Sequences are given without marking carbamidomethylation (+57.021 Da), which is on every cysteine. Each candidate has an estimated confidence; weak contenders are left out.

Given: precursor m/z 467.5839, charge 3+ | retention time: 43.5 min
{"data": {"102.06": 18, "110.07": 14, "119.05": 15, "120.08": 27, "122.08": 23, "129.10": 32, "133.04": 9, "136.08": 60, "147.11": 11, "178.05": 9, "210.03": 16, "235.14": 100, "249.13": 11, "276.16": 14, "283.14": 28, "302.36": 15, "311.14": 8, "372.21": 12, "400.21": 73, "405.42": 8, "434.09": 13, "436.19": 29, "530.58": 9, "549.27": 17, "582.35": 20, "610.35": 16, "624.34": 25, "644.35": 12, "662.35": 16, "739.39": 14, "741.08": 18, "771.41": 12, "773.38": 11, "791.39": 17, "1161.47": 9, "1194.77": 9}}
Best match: RGWPLELLCEK
Confidence: 99%
Formula: C63H101N17O17S | Calculated mass: 1399.7282 Da | Precursor mass error: +1.2 ppm | Bond coverage: 8 of 10 | Protein's organism: Homo sapiens | Residues the ladder does not order: R1-W3
Peaks accounted for:
400.21: b3
129.10: y1-H2O
436.19: y3
582.35: a5
102.06: imm E
549.27: y4
791.39: y6
662.35: y5
610.35: b5
739.39: b6
276.16: y2
372.21: a3
644.35: y5-H2O
773.38: y6-H2O
249.13: b4++
147.11: y1
133.04: imm C(cam)

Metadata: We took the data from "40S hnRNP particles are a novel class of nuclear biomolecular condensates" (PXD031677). organism=Homo sapiens. Enzyme: trypsin.